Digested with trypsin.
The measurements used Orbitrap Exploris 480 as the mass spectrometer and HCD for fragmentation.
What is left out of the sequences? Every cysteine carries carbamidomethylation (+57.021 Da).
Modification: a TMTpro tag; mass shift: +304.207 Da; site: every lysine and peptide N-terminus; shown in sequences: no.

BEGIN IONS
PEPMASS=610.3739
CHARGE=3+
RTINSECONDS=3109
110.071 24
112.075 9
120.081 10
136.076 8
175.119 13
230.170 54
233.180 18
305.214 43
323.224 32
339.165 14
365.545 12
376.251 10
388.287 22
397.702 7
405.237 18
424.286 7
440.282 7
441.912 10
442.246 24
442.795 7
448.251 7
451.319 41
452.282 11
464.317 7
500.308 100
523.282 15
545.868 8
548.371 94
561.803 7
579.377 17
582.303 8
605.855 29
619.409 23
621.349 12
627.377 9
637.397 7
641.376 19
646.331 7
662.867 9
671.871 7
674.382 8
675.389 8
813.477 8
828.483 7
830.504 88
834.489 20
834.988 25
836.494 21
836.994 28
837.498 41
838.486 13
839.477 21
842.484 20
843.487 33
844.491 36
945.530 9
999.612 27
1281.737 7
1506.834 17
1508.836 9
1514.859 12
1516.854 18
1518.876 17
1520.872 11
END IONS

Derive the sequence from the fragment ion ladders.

The precursor m/z of 610.3739 at charge 3+ translates to a neutral mass of 1828.100 Da.

y series | from C-terminus | start H2O + H+ (19.018):
y1 451.319: +432.301 = K(+304.21)
y2 548.371: +97.052 = P
y3 619.409: +71.038 = A
y5 830.504: +211.095 = possibly N + P
y6 945.530: +115.026 = D
Step from the last y ion to MH+: 883.58 = possibly F + K(+304.21), after taking off the terminal +304.21

b series read N-terminus first; origin at a proton (1.007):
b1 452.282: +451.275 = F with the terminal +304.21
b3 999.612: +547.330 = possibly D + K(+304.21)
b 1281.737: +282.125 = a gap, not read here
Last b ion to whole peptide (MH+, less water): 529.36 = possibly K(+304.21) + P

b 452.282 plus y 945.530 differs from the neutral mass plus two protons by 432.30 = K(+304.21)

Putting the steps together: FKD[211.095 Da]APK. This is not a full sequence.

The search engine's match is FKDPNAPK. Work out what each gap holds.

PN accounts for the 211.095 gap (calc. 211.096).
Calculated mass 1828.103 Da; observed 1828.100 Da.

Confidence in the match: near certain
Fragment assignments: 451.319 is y1; 548.371 is y2; 619.409 is y3; 830.504 is y5; 945.530 is y6; 452.282 is b1; 442.795 is b2²⁺; 999.612 is b3; 500.308 is b3²⁺; 605.855 is b5²⁺; 1281.737 is b6; 641.376 is b6²⁺; 813.477 is y5-NH3; 424.286 is a1; 120.081 is Imm-F; 305.214 is intact tag